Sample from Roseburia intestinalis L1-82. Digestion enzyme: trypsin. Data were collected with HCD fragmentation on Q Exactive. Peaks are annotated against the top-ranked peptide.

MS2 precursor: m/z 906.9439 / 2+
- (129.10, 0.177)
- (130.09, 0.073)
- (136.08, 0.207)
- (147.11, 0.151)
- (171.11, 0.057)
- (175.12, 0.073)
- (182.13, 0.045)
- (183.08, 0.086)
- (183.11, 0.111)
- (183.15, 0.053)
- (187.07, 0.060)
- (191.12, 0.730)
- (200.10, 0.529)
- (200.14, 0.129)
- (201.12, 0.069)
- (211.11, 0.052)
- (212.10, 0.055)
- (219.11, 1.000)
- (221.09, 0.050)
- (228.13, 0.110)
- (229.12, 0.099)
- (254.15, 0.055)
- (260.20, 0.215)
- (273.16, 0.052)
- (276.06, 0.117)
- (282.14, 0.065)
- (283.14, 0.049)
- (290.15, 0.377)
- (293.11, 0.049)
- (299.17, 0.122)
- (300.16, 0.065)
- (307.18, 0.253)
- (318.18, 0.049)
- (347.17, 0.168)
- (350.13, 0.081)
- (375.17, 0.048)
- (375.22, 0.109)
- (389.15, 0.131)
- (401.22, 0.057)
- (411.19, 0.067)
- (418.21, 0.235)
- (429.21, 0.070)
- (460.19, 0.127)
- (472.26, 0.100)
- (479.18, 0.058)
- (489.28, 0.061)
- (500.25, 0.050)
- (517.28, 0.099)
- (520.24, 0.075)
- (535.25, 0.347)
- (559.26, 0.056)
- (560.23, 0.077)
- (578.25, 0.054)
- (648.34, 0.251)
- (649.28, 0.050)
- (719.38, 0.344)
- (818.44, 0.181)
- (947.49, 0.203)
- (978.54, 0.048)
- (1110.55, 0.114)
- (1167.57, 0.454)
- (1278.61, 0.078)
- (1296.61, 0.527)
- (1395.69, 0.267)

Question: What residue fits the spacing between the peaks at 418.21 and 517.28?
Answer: The spacing comes out at 99.07. That corresponds to valine (V), residue mass 99.07.

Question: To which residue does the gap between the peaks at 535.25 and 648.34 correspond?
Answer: Observed 113.09, residue mass 113.08, matched to leucine or isoleucine (L/I).

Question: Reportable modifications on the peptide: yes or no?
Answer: Affirmative: carbamidomethylation on C13.

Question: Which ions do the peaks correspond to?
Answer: y1 (147.11), y2 (260.20), y3 (375.22), y4 (535.25), y5 (648.34), y6 (719.38), y7 (818.44), y8 (947.49), y9 (1110.55), y10 (1167.57), y11 (1296.61), y12 (1395.69), b2 (219.11), b3 (290.15), b4 (418.21), b5 (517.28), y1-H2O (129.10), y1-NH3 (130.09), y11-H2O (1278.61), b5-NH3 (500.25), a2 (191.12), a5 (489.28), VA internal (171.11), EG internal (187.07), AQ internal (200.10), QV-CO internal (200.14), VE-CO internal (201.12), VE-H2O internal (211.11), GY internal (221.09), QV internal (228.13), VE internal (229.12), C(cam)D internal (276.06), EVA-H2O internal (282.14), YE internal (293.11), AQV internal (299.17), EVA internal (300.16), FAQ internal (347.17), EGY internal (350.13), LC(cam)D internal (389.15), ALC(cam)D internal (460.19), EGYE internal (479.18), imm. Y (136.08)

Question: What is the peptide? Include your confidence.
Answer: AFAQVEGYEVALC(cam)DIK (99%)

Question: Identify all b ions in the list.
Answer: b2, b3, b4 and b5.

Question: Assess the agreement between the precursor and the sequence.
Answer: With a calculated m/z of 906.9455, the error comes to -1.7 ppm.